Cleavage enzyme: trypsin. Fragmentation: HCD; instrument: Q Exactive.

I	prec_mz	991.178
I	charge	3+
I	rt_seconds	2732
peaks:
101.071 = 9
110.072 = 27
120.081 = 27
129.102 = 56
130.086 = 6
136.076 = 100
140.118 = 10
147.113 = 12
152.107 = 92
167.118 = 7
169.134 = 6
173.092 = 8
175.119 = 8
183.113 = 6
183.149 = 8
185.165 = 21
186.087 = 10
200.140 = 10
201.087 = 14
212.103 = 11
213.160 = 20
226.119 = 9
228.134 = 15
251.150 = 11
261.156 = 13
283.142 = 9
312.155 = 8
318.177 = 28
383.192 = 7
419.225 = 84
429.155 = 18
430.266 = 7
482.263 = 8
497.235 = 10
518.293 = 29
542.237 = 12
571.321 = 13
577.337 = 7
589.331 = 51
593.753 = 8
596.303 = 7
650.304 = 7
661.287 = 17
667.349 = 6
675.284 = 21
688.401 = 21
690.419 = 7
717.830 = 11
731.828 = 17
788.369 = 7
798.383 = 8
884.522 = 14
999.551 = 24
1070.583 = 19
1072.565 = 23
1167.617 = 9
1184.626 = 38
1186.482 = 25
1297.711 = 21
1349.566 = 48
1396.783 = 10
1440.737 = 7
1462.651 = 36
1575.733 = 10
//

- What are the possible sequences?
  AEYTPHVDTGDYIIVLNADK[Crotonyl]VAVTGNK
Confidence: 0.99
Alternatives: -

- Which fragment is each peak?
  {"136.08": "immonium Y", "419.23": "y4", "129.10": "y1-H2O", "589.33": "y6", "1349.57": "b12", "1184.63": "y11", "1462.65": "b13", "518.29": "y5", "318.18": "y3", "110.07": "immonium H", "999.55": "y9", "185.17": "IV-CO internal", "675.28": "b12(2+)", "1297.71": "y12", "688.40": "y7", "213.16": "IV internal", "1070.58": "y10", "731.83": "b13(2+)", "228.13": "LN internal", "201.09": "b2", "884.52": "y8", "571.32": "y6-H2O", "261.16": "y2", "147.11": "y1", "1575.73": "b14", "186.09": "NA internal", "200.14": "LN-CO internal", "497.24": "NADK[Crotonyl] internal", "1396.78": "y13", "593.75": "b11(2+)", "798.38": "b7", "482.26": "ADK[Crotonyl]V internal", "312.16": "DK[Crotonyl] internal", "173.09": "a2", "383.19": "ADK[Crotonyl] internal", "788.37": "b14(2+)", "130.09": "y1-NH3"}

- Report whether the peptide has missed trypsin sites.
  The peptide contains none.

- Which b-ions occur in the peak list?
  b2, b7, b11, b12, b13 and b14.

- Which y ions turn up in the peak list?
  y1, y2, y3, y4, y5, y6, y7, y8, y9, y10, y11, y12 and y13.

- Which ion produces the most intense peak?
  The ion observed at m/z 136.076 is immonium Y. It represents the immonium ion of tyrosine.